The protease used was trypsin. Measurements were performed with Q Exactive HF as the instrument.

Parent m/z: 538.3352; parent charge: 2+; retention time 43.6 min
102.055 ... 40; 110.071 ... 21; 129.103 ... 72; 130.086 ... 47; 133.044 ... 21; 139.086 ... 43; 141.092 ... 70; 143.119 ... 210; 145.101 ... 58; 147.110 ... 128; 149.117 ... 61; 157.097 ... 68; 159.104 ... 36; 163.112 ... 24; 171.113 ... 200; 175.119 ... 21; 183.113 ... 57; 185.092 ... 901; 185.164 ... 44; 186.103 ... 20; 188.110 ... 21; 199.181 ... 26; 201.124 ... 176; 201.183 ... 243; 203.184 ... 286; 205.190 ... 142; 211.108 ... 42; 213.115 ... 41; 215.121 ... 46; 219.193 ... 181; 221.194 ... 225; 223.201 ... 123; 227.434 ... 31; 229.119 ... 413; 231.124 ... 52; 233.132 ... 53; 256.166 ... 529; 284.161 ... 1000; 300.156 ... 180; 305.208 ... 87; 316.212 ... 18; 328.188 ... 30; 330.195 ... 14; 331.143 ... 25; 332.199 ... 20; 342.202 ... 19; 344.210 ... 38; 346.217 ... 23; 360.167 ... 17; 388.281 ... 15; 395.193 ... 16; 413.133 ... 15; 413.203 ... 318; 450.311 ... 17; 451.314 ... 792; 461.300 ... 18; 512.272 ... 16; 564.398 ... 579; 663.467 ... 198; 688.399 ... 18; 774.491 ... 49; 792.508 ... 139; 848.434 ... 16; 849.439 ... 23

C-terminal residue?
Lysine, written K.

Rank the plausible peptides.
[+42.0106]-AAVEVLK[+304.2054]
Probability correct: 99%

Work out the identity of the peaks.
E immonium 102.055, int. AV-CO 143.119, a(2) 157.097, int. AV 171.113, b(2) 185.092, int. VE-CO 201.124, int. VE-H2O 211.108, int. VE 229.119, a(3) 256.166, b(3) 284.161, int. AVE 300.156, int. VEV 328.188, int. EVL 342.202, b(4)-H2O 395.193, b(4) 413.203, y(1) 451.314, b(5) 512.272, y(2) 564.398, y(3) 663.467, y(4)-H2O 774.491, y(4) 792.508

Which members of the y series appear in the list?
y1, y2, y3 and y4.

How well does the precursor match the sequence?
Theoretical m/z = 538.3369, thus error = -3.1 ppm.

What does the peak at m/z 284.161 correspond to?
The identity of the m/z 284.161 peak is b(3): the first 3 residues (AAV), charge 1+.

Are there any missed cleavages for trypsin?
Zero missed sites.